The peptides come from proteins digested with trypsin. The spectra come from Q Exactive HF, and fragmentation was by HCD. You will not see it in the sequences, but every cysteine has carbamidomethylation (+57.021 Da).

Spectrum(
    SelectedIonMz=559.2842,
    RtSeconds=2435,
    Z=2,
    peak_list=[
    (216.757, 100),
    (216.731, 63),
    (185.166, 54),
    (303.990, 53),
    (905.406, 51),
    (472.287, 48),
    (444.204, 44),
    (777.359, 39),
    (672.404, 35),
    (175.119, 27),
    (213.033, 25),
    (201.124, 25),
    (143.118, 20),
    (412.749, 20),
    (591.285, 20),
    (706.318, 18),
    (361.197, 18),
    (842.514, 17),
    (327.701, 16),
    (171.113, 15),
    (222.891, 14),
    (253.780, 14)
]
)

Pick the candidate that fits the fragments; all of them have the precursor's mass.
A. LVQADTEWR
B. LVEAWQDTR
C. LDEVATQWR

Answer A: LVQADTEWR.

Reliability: 99%
Assignments:
185.17 → a2
905.41 → y7
444.20 → y7-H2O++
777.36 → y6
175.12 → y1
591.29 → y4
706.32 → y5
361.20 → y2